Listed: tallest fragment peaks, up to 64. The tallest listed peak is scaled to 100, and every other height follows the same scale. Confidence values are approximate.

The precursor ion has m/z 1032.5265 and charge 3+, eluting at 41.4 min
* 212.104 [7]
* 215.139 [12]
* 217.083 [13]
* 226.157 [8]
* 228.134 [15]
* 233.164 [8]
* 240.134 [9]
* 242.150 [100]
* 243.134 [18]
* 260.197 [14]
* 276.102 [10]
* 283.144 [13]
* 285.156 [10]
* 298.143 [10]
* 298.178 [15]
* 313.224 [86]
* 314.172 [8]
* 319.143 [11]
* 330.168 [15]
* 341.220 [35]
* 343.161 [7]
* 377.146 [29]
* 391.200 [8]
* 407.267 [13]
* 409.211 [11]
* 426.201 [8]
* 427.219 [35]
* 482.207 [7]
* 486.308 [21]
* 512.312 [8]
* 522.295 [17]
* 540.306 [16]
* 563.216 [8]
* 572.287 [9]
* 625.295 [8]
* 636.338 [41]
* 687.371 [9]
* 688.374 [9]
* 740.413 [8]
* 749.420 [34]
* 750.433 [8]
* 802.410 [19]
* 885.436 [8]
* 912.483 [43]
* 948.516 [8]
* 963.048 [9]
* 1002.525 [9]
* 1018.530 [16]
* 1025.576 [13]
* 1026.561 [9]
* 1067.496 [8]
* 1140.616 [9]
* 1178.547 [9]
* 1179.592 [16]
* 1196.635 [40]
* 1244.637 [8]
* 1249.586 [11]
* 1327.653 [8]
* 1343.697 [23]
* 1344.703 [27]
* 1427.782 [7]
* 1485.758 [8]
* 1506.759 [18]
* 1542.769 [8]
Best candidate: ALGVPISEIFDTM[+15.9949]QAYFGNLYINDFLK, probability 90%
Mass error: +6.9 ppm | Bond coverage: 12 of 26 | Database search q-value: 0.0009 | Neutral mass: 3094.558 Da
Peak identities: {"b3": 242.150, "y2": 260.197, "internal GNL": 285.156, "internal PIS": 298.178, "a4": 313.224, "internal FGN": 319.143, "internal ISE": 330.168, "b4": 341.220, "internal IND": 343.161, "internal NDF": 377.146, "internal NLY": 391.200, "y3": 407.267, "internal PISE": 427.219, "internal YFGN": 482.207, "y4": 522.295, "internal PISEI": 540.306, "y5": 636.338, "internal PISEIF": 687.371, "y6": 749.420, "y7": 912.483, "y8": 1025.576, "y10-NH3": 1179.592, "y10": 1196.635, "y11": 1343.697, "y11 13C": 1344.703, "y12": 1506.759}

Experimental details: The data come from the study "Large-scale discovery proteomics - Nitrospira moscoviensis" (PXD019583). Sample from Nitrospira moscoviensis. Recorded for this sample: strain: M-1; genome: NZ_CP011801.1; material: cells; medium: NOB mineral salts medium with nitrite; setting: membrane bioreactor, steady state; extract: membrane protein fraction (DDM solubilised). The proteins were cleaved with trypsin. Instrument: Q Exactive.